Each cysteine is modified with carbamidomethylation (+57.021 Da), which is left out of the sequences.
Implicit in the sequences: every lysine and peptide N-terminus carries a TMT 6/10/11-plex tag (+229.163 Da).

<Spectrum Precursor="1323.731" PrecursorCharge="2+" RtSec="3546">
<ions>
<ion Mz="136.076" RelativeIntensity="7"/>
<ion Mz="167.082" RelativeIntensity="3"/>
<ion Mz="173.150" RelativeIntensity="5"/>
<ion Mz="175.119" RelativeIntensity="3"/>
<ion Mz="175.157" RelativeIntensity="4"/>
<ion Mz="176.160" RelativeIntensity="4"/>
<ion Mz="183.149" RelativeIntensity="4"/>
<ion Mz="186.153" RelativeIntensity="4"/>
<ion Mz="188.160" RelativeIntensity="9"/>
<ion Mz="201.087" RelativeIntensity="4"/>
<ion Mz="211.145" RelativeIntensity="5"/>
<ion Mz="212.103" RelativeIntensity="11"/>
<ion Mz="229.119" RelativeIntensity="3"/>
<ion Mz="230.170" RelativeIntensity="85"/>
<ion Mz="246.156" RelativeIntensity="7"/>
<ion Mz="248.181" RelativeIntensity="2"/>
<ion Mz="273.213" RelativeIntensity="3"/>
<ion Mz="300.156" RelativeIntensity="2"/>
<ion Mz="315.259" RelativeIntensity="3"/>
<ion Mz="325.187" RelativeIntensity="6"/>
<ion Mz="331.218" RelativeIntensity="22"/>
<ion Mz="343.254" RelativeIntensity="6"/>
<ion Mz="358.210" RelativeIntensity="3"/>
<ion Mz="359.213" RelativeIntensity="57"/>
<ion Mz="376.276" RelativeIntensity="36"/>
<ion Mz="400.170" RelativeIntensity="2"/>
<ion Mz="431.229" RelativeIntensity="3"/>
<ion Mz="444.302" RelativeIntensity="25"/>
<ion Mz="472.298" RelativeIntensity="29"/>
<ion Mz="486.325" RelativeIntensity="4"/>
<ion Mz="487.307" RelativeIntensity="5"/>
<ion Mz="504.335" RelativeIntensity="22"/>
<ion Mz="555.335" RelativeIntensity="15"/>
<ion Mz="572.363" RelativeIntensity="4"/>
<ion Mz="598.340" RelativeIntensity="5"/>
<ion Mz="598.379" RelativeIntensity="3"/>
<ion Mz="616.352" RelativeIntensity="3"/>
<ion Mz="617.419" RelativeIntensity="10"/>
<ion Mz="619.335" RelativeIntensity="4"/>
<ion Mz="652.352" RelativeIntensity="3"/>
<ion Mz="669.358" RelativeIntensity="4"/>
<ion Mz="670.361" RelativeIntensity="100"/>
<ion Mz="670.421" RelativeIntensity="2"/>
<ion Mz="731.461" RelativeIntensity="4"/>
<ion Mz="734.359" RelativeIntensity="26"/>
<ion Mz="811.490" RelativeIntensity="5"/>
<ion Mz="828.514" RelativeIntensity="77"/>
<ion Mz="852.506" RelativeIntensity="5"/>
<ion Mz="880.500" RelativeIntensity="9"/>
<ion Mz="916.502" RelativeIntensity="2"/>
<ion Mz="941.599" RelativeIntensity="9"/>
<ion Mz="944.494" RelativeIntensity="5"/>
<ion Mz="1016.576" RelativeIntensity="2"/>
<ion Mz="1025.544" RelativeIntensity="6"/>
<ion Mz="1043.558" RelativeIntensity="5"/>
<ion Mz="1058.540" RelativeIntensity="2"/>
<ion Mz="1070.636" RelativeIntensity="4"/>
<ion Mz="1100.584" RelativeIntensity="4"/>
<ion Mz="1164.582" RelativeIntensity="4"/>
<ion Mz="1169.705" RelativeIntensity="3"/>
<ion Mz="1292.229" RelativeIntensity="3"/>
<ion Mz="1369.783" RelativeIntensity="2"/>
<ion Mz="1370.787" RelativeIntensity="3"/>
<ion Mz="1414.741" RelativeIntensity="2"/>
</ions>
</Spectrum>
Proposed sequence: EIM(+15.99)DPLYGIAEVEIPNIQK (99%)
Elemental formula: C114[13C]8H198N24[15N]2O36S
Bonds covered: 15 of 18
Source protein: Rho GTPase-activating protein 17 (Arhgap17, Q3UIA2)
Position in protein: 118-136
Fragment annotation: 670.36 b(4)-CH4SO | 230.17 intact tag | 828.51 y(5) | 359.21 b(1) | 376.28 y(1) | 472.30 b(2) | 734.36 b(4) | 444.30 a(2) | 504.34 y(2) | 331.22 a(1) | 555.34 b(3)-CH4SO | 212.10 internal PN | 617.42 y(3) | 941.60 y(6) | 880.50 b(6)-CH4SO | 136.08 Imm-Y | 325.19 internal IPN | 487.31 y(2)-NH3 | 1043.56 b(7)-CH4SO | 944.49 b(6) | 811.49 y(5)-NH3 | 211.15 internal PL | 1070.64 y(7) | 1100.58 b(8)-CH4SO | 731.46 y(4) | 619.34 b(3) | 201.09 internal AE | 183.15 internal PL-CO | 486.33 y(2)-H2O | 1164.58 b(8) | 431.23 internal PLYG | 1169.71 y(8) | 229.12 internal EV | 300.16 internal AEV | 916.50 a(6) | 1369.78 y(10)

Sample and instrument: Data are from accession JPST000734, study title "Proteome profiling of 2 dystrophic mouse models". Sampled organism(s): Mus musculus. Sample conditions: strain: C57BL/6 background; material: tibialis anterior muscle; health: mixed: healthy and Duchenne muscular dystrophy models; multiplexed genotypes: wild type, mdx, mdx52 (3 mice each); fraction: IEF fraction 14. The peptides result from digestion with trypsin. Tandem mass spectra were obtained on Q Exactive by means of HCD fragmentation.